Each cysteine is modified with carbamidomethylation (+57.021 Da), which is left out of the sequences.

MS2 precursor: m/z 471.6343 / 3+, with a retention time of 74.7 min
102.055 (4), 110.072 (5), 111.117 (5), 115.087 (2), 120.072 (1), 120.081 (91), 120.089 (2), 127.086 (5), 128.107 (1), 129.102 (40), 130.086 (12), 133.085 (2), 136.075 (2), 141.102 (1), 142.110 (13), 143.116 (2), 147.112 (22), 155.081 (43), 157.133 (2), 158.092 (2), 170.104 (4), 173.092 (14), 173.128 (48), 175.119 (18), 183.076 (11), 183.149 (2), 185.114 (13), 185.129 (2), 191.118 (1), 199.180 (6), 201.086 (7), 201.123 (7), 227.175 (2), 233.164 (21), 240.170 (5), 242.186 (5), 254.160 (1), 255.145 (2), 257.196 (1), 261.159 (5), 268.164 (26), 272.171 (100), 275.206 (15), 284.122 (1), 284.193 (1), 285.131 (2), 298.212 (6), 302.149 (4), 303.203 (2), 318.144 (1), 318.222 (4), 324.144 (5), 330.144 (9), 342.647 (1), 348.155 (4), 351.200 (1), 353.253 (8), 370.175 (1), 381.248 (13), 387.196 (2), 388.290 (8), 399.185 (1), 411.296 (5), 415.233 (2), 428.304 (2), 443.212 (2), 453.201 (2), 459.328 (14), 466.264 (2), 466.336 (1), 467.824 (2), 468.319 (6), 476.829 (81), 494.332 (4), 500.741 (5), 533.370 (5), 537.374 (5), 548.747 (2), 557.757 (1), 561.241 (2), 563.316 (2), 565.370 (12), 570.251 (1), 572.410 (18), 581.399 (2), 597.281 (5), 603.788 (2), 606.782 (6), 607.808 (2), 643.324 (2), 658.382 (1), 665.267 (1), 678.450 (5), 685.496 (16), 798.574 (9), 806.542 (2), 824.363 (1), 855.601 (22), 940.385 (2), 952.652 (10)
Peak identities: 120.081 imm F; 476.829 y(9)²⁺; 155.081 int PG; 129.102 y(1)-H2O; 268.164 int LPG; 147.112 y(1); 855.601 y(8); 233.164 int FL-CO; 572.410 y(5); 685.496 y(6); 275.206 y(2); 173.092 a(2); 459.328 y(4); 381.248 int LPGL; 130.086 y(1)-NH3; 565.370 int PGLLLA; 183.076 b(2)-H2O; 952.652 y(9); 330.144 b(3)-H2O; 798.574 y(7); 388.290 y(3); 201.086 b(2); 298.212 int LLA; 199.180 int LL-CO; 468.319 y(9)-NH3²⁺; 533.370 y(10)²⁺; 261.159 int FL; 242.186 int IK; 411.296 int LLLA; 127.086 int PG-CO; 494.332 int PGLLL; 348.155 b(3); 102.055 a(1); 227.175 int LL; 415.233 int FLPG; 428.304 y(8)²⁺; 157.133 int LA-CO; 185.129 int LA; 257.196 y(2)-H2O; 284.193 int GLL
Best candidate: EAFLPGLLLAIKK (0.99)
PTMs: none
Bonds covered: 11 of 12
Measured neutral mass: 1411.881 Da

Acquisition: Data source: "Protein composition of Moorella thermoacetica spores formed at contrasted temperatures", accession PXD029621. Sample organism: Moorella thermoacetica ATCC 39073. The study asks how sporulation temperature affects the structure and protein composition of Moorella thermoacetica spores. Spores were produced at the optimal (55 °C) or low-limit (45 °C) temperature, and total spore protein extracts were compared by label-free shotgun proteomics on three biological replicates per temperature. Conditions of this sample: strain: ATCC 39073; material: spores; treatment: sporulation at 55 °C; medium: meat liver agar; extract: total spore protein extract. Protease: trypsin. Spectra were recorded on Exactive Plus using HCD fragmentation.